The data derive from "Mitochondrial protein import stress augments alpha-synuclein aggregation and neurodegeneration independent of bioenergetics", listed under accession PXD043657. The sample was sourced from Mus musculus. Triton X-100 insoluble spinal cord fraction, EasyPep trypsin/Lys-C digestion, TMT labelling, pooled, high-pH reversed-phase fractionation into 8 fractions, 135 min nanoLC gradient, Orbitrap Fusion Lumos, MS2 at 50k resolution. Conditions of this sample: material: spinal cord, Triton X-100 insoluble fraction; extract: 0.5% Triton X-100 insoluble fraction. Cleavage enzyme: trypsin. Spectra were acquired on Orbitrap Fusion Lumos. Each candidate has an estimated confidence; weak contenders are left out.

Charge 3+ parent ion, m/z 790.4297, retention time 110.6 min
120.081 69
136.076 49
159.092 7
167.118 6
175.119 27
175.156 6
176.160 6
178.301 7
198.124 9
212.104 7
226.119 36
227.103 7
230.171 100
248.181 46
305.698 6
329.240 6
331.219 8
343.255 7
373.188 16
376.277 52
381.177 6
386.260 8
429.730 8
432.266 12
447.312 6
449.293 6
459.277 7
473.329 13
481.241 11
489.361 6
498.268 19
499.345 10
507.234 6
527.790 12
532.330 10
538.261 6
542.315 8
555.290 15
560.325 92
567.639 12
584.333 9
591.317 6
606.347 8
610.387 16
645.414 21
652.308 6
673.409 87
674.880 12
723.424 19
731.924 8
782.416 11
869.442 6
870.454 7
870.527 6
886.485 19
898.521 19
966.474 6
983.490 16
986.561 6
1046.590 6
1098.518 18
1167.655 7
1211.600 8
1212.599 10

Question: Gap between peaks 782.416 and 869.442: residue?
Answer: A residue mass of 87.032, that of serine (S), matches the observed gap of 87.026.

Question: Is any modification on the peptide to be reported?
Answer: Yes, it is modified: a TMT 6/10/11-plex tag on the N-terminus.

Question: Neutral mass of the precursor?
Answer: Evaluating 3 × (m/z − 1.00728) gives 2368.267 Da.

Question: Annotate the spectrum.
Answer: imm(F) = 120.081; y1 = 175.119; internal PQ-CO = 198.124; internal PQ = 226.119; internal PE = 227.103; whole tag = 230.171; b1 = 331.219; internal PQF = 373.188; internal GPPE = 381.177; b2 = 432.266; y4-NH3 = 481.241; y4 = 498.268; a3 = 532.330; y5-NH3 = 538.261; b3-H2O = 542.315; y5 = 555.290; b3 = 560.325; a4 = 645.414; y6-NH3 = 652.308; b4 = 673.409; y7 = 782.416; y8 = 869.442; a6 = 870.527; b6 = 898.521; y9-NH3 = 966.474; y9 = 983.490; y10 = 1098.518; y11 = 1211.600; y11 iso1 = 1212.599

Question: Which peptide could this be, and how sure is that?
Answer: (+229.16)-TTQIPQFILDNSLNGPPER
Match probability: 99%